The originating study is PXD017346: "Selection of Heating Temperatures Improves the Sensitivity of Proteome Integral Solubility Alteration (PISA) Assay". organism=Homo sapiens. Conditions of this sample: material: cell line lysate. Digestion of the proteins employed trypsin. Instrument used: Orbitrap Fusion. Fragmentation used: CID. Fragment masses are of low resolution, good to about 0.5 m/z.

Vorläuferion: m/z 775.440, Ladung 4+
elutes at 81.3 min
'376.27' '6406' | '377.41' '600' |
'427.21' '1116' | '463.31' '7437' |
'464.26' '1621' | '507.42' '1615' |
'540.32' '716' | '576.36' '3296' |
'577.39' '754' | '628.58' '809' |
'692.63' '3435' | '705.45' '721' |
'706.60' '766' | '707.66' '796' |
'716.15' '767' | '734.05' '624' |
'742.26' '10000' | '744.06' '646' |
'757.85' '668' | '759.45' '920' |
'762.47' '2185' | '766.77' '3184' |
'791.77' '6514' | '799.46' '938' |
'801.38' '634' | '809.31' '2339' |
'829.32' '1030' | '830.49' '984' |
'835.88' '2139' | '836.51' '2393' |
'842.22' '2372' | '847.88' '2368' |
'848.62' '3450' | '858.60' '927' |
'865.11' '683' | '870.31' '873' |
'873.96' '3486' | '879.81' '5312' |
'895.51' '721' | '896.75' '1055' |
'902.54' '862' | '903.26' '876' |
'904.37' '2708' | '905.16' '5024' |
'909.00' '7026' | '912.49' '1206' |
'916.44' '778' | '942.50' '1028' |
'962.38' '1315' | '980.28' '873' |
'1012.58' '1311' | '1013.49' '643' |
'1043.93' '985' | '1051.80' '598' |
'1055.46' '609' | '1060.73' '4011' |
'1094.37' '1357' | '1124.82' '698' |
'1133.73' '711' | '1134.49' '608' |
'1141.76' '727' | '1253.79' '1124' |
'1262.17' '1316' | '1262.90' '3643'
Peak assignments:
376.27  y1
463.31  y2
576.36  y3
705.45  y4
759.45  y11^2
809.31  y12^2
858.60  y13^2
1043.93  y16^2
1094.37  y17^2
799.46  b5
912.49  b6
507.42  b7^2
628.58  b9^2
742.26  b11^2
791.77  b12^2
847.88  b13^2
904.37  b14^2
1012.58  b16^2
1133.73  b18^2
1262.17  b20^2
962.38  y6 or b15^2
377.41  y1+i
464.26  y2+i
577.39  y3+i
First choice: [+229.1629]-QALQELTQNQVVLLDTLEQEISK[+229.1629]
Match confidence: very strong
Mods: a TMT 6/10/11-plex tag on the N-terminus and a TMT 6/10/11-plex tag on K23
Chemical formula: C130[13C]8H234N32[15N]2O45
Explained intensity: 46%
Bonds covered: 15 of 22
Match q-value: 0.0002
Source protein: Biogenesis of lysosome-related organelles complex 1 subunit 6 (BLOC1S6, Q9UL45)
Organism: Homo sapiens
Stretches of unproven order: Q1-E5, Q8-N9, D15-T16, L17-E18